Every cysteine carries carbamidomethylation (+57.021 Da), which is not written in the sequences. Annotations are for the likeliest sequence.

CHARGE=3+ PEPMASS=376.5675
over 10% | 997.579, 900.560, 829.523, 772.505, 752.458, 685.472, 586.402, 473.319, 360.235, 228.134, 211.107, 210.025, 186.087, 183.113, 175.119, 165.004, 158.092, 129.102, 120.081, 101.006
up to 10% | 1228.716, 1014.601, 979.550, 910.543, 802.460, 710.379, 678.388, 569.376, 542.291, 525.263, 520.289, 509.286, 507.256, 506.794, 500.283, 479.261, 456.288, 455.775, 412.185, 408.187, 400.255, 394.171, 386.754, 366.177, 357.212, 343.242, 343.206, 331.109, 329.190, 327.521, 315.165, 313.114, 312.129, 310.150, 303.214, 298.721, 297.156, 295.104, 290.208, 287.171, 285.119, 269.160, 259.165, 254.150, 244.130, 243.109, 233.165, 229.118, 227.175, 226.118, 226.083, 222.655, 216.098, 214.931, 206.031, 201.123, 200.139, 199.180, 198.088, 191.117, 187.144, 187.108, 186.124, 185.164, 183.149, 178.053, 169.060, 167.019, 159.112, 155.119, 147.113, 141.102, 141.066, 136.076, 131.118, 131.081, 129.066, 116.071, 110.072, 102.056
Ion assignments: 129.066 -> internal AG | 158.092 -> y1-17 | 159.112 -> internal SV-28 | 175.119 -> y1 | 186.087 -> internal NA | 186.124 -> internal GK | 187.108 -> internal SV | 198.088 -> internal AGS-18 | 199.180 -> internal IL-28 | 200.139 -> a2 | 211.107 -> b2-17 | 216.098 -> internal AGS | 226.118 -> internal GSV-18 | 227.175 -> internal IL | 228.134 -> b2 | 243.109 -> internal NAG | 244.130 -> internal GSV | 303.214 -> y2 | 315.165 -> internal AGSV | 343.206 -> y3-17 | 343.242 -> y6^2+ | 357.212 -> internal GSVI | 360.235 -> y3 | 386.754 -> y7^2+ | 456.288 -> y4-17 | 473.319 -> y4 | 525.263 -> b6-17 | 542.291 -> b6 | 569.376 -> y5-17 | 586.402 -> y5 | 685.472 -> y6 | 772.505 -> y7 | 829.523 -> y8 | 900.560 -> y9 | 997.579 -> y10-17 | 1014.601 -> y10
Interpretation: LNAGSVILGKR - 99%
Modifications: none | Calculated monoisotopic mass: 1126.6822 Da | Precursor mass error: -1.4 ppm | Cleavages seen: 10 of 10 | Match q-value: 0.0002 | Protein: Universal stress domain containing protein (ACA1_376810, L8HIJ5) | Residues whose order the peaks leave open: none

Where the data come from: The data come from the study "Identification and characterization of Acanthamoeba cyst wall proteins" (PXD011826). Source organism: Acanthamoeba castellanii str. Neff. Experimental condition: strain: Neff; material: purified mature cyst walls. Peptides were generated by digestion with trypsin.